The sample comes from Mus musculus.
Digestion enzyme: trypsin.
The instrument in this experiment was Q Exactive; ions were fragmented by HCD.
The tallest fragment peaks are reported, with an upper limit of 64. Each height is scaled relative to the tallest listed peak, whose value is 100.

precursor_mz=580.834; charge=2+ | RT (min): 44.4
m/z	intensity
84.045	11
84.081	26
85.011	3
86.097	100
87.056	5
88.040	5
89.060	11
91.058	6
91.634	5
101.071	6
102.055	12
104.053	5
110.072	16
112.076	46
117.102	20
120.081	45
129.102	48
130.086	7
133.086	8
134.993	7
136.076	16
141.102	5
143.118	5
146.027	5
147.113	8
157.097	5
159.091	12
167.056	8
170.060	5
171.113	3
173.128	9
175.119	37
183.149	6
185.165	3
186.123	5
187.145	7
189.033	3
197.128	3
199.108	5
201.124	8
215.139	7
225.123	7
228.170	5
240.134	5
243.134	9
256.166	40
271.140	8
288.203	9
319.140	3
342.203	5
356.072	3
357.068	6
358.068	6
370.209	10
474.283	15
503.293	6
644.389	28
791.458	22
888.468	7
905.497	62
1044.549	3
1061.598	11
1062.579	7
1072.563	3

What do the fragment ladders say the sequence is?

From precursor m/z 580.834 and charge 2+, the neutral mass comes to 1159.653 Da.

y ladder as read from the C-terminus, with water plus a proton (19.018) as the base:
y1 175.119: +156.101 = R
y2 288.203: +113.084 = L/I
y3 474.283: +186.080 = W
y5 644.389: +170.106 = a mass that would fit A + V, or G + L/I
y6 791.458: +147.069 = F
y7 905.497: +114.039 = N
y 1061.598: +156.101 = a mass that would fit R, or G + V
Remaining mass between the last y ion and MH+: 99.06 = V

b series | from N-terminus | start H+ (1.007):
b2 256.166: +255.159 = a mass that would fit R + V
b3 370.209: +114.043 = N

So far the sequence reads V<156.101>NF<170.106>WLR, with masses in place of the unread parts. L is written for L/I.

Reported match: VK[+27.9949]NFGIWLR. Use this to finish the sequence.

- K[+27.9949]: calculated 156.090, observed 156.101
- GI: calculated 170.106, observed 170.106
Peptide mass: 1159.650 Da (calculated).

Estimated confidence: probable, 85%
Other contenders: [+27.9949]-VKNFGIWLR [outside chance, 5%]
Annotation (first sequence): [(86.097, "imm(L/I)"), (87.056, "imm(N)"), (120.081, "imm(F)"), (143.118, "internal-GI-28"), (159.091, "imm(W)"), (171.113, "internal-GI"), (175.119, "y1"), (228.170, "a2"), (256.166, "b2"), (271.140, "internal-K[+27.9949]N"), (288.203, "y2"), (319.140, "internal-NFG"), (370.209, "b3"), (474.283, "y3"), (644.389, "y5"), (791.458, "y6"), (888.468, "y7-17"), (905.497, "y7"), (1061.598, "y8")]